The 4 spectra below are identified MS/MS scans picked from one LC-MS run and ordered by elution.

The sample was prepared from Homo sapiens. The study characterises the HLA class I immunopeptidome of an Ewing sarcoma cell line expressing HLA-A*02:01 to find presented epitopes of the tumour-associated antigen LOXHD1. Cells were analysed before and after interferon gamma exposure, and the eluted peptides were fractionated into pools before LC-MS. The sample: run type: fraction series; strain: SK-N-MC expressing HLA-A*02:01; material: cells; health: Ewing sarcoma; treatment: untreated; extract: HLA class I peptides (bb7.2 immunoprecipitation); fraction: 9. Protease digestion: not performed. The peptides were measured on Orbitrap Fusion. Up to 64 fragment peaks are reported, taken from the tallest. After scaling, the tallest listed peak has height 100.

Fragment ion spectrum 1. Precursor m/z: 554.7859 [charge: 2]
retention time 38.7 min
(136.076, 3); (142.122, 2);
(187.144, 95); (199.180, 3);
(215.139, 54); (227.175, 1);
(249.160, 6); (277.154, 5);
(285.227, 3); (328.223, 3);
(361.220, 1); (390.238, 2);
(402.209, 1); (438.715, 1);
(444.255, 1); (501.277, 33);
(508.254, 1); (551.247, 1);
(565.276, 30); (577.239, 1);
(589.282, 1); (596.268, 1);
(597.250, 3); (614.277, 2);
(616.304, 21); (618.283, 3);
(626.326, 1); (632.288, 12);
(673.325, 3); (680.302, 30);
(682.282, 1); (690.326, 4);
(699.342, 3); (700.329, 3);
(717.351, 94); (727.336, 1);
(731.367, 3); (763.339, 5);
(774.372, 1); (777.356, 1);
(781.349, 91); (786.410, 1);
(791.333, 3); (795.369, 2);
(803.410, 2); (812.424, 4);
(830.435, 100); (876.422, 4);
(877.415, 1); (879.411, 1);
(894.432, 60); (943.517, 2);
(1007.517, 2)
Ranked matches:
- TLITDGM(ox)RSV [99%]
Error: -1.9 ppm | Cleavages seen: 7 of 9 | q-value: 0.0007
Labelled peaks: 361.220 is y3 +RSV | 508.254 is y4 +M(ox) | 565.276 is y5 +G | 680.302 is y6 +D | 781.349 is y7 +T | 894.432 is y8 +I | 1007.517 is y9 +L | 215.139 is b2 +TL | 328.223 is b3 +I | 444.255 is y4-CH4SO | 501.277 is y5-CH4SO | 616.304 is y6-CH4SO | 717.351 is y7-CH4SO | 763.339 is y7-H2O | 830.435 is y8-CH4SO | 876.422 is y8-H2O | 877.415 is y8-NH3 | 438.715 is y8-H2O(2+) | 943.517 is y9-CH4SO | 187.144 is a2 | 199.180 is internal-LI-CO | 227.175 is internal-LI

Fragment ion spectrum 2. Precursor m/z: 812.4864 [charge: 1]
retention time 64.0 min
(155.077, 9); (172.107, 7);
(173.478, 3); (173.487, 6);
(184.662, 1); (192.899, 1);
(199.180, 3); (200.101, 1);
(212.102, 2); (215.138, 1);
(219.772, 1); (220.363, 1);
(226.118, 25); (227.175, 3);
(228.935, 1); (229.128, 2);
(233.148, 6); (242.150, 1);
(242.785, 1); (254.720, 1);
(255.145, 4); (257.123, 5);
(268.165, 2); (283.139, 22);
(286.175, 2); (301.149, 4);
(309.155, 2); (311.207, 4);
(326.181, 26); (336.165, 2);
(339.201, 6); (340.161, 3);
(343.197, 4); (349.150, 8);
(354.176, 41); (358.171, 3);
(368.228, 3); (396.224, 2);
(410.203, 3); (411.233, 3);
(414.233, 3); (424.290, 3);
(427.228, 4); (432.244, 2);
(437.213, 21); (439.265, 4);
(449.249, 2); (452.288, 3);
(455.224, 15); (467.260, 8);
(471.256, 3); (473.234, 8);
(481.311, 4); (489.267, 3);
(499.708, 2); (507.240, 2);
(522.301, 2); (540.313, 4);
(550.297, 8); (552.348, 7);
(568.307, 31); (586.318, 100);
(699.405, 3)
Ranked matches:
- LLPGAGATL [99%]
Error: -1.5 ppm | Cleavages seen: 6 of 8 | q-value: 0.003
Labelled peaks: 233.148 is y2 +TL | 432.244 is y5 +AGA | 489.267 is y6 +G | 586.318 is y7 +P | 699.405 is y8 +L | 227.175 is b2 +LL | 452.288 is b5 +PGA | 215.138 is y2-H2O | 286.175 is y3-H2O | 343.197 is y4-H2O | 414.233 is y5-H2O | 471.256 is y6-H2O | 568.307 is y7-H2O | 199.180 is a2 | 424.290 is a5 | 200.101 is internal-AGA | 226.118 is internal-PGA | 257.123 is internal-GAGA | 268.165 is internal-LPG | 283.139 is internal-PGAG | 301.149 is internal-AGAT | 339.201 is internal-LPGA | 354.176 is internal-PGAGA | 455.224 is internal-PGAGAT

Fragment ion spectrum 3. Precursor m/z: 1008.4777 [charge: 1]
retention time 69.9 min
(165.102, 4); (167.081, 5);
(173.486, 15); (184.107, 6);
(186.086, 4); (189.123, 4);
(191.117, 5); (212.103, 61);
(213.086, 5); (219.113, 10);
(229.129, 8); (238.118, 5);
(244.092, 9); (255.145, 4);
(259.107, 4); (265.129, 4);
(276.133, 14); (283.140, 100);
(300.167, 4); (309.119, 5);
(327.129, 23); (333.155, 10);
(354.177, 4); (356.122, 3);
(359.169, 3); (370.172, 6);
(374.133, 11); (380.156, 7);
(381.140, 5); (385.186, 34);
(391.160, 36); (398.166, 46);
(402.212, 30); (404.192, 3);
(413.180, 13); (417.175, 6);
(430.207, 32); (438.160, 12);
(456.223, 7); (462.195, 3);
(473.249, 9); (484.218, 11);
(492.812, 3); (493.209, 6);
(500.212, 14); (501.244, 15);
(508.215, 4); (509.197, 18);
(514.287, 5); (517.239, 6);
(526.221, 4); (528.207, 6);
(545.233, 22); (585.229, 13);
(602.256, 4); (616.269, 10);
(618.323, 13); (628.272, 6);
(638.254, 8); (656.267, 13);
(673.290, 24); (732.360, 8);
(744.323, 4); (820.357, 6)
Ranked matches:
- FQDPNAFAV [95%]
Error: -0.8 ppm | Cleavages seen: 5 of 8 | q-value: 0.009
Labelled peaks: 189.123 is y2 +AV | 618.323 is y6 | 276.133 is b2 +FQ | 391.160 is b3 +D | 602.256 is b5 +PN | 673.290 is b6 +A | 820.357 is b7 +F | 585.229 is b5-NH3 | 656.267 is b6-NH3

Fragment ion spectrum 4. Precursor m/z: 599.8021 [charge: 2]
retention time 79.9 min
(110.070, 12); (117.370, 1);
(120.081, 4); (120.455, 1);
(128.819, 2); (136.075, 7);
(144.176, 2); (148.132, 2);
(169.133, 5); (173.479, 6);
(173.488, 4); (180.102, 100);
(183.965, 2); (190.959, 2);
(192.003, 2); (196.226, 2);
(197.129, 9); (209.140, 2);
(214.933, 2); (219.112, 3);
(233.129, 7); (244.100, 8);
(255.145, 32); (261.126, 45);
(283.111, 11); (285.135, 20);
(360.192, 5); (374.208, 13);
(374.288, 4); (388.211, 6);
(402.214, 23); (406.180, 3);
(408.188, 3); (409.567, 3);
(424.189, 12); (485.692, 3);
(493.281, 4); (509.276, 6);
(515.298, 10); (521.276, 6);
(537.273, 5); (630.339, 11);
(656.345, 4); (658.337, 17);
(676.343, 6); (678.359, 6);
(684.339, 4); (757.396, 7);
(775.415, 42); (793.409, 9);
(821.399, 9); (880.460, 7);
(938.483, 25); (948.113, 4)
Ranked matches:
- LM(ox)YPYIFHV [99%]
Error: +0.3 ppm | Cleavages seen: 6 of 8 | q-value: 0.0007
Labelled peaks: 255.145 is y2 +HV | 402.214 is y3 +F | 515.298 is y4 +I | 678.359 is y5 +Y | 775.415 is y6 +P | 388.211 is y6(2+) | 938.483 is y7 +Y | 261.126 is b2 +LM(ox) | 424.189 is b3 +Y | 197.129 is b2-CH4SO | 360.192 is b3-CH4SO | 406.180 is b3-H2O | 880.460 is b7-CH4SO | 233.129 is a2 | 285.135 is internal-FH | 374.208 is internal-PYI | 521.276 is internal-PYIF | 537.273 is internal-YPYI | 658.337 is internal-PYIFH | 110.070 is imm(H) | 120.081 is imm(F) | 136.075 is imm(Y)